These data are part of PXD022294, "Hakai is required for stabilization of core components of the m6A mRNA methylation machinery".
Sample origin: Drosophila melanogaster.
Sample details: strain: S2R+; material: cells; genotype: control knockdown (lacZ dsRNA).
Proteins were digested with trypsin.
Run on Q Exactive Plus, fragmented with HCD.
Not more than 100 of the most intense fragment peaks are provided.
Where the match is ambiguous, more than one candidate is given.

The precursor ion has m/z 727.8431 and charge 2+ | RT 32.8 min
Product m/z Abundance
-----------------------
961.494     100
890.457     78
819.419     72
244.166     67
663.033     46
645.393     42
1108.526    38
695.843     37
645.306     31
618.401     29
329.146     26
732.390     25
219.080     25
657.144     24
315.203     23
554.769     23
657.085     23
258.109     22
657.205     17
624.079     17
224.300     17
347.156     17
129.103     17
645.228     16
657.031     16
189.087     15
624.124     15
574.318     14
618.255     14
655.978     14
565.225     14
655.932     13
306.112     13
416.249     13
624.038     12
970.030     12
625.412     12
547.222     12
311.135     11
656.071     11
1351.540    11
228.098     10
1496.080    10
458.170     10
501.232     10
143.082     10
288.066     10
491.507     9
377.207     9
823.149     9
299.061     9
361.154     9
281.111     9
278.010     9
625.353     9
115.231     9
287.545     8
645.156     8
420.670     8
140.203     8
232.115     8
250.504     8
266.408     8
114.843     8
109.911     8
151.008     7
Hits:
1) TSSAM(+15.99)AASSASATAPK (very high)
Calculated mass: 1453.6719 Da
Share of listed intensity explained: 54%
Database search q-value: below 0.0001
Protein: Uncharacterized protein CG7065 (CG7065, Q7YZA2)
Protein positions: 924-939
Neutral mass: 1453.672 Da
Order not fixed by the main ion series: T1-S2, S3-A4, S9-A10, S11-A12, P15-K16
Peaks accounted for: 244.166 is y2; 315.203 is y3; 416.249 is y4; 574.318 is y6; 732.390 is y8; 819.419 is y9; 890.457 is y10; 961.494 is y11; 1108.526 is y12; 554.769 is y12^2+; 189.087 is b2; 347.156 is b4; 565.225 is b6; 129.103 is y1-H2O; 258.109 is b3-H2O; 329.146 is b4-H2O; 501.232 is b6-CH4SO; 547.222 is b6-H2O; 618.255 is b7-H2O; 695.843 is p-CH4SO^2+; 143.082 is int AA; 219.080 is int AM(+15.99); 306.112 is int SAM(+15.99); 361.154 is int AM(+15.99)AA